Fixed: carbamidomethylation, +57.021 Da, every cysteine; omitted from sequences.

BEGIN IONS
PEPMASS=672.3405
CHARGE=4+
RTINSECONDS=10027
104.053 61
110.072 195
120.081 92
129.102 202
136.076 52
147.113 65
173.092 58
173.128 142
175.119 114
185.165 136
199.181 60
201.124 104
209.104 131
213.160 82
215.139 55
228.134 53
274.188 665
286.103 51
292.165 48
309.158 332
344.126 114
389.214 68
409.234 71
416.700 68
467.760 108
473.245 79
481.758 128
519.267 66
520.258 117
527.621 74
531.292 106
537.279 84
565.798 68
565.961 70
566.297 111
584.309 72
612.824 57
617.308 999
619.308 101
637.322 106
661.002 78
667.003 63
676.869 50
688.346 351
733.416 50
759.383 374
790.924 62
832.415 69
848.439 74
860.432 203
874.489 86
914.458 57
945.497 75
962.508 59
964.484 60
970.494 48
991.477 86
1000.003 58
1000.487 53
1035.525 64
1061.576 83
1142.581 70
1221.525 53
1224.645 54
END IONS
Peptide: HAEKAPTNIVYKIDDMTAAPMDVR
P(correct): 0.99
Next best: none
Chemical formula: C116H188N32O37S2
Calculated mass: 2685.3255 Da
Share of listed intensity explained: 76%
Protein's organism: Homo sapiens
Precursor neutral mass: 2685.333 Da
Interpreted peaks:
| m/z | ion |
|---|---|
| 617.31 | y5 |
| 274.19 | y2 |
| 759.38 | y7 |
| 688.35 | y6 |
| 309.16 | y5 2+ |
| 860.43 | y8 |
| 110.07 | imm(H) |
| 185.17 | int IV-CO |
| 209.10 | b2 |
| 481.76 | b9 2+ |
| 520.26 | y4 |
| 344.13 | int PMD |
| 175.12 | y1 |
| 566.30 | b15 3+ isotope |
| 531.29 | b10 2+ |
| 991.48 | y9 |
| 537.28 | b5 |
| 1061.58 | b10 |
| 213.16 | int IV |
| 473.25 | b9-NH3 2+ |
| 527.62 | b14 3+ |
| 848.44 | b15 2+ |
| 565.96 | b15 3+ |
| 416.70 | b8-NH3 2+ |
| 389.21 | y3 |
| 519.27 | b5-H2O |
| 1035.53 | b19 2+ |
| 667.00 | b18 3+ |
| 790.92 | b14 2+ |
| 104.05 | imm(M) |
| 964.48 | b17 2+ |
| 962.51 | b9 |
| 1000.00 | b18 2+ |
| 173.09 | int TA |
| 612.82 | b11 2+ |
| 1224.65 | b11 |
| 1221.53 | y11 |
| 228.13 | int NI |
| 136.08 | imm(Y) |
| 733.42 | b13 2+ |
| 676.87 | b12 2+ |
| 292.17 | int YK |

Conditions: Sample from Homo sapiens. Experimental condition: strain: HCC1937; material: cells; extract: HLA class I bound peptides (immunoprecipitation); method: Q Exactive. Frag. method: HCD.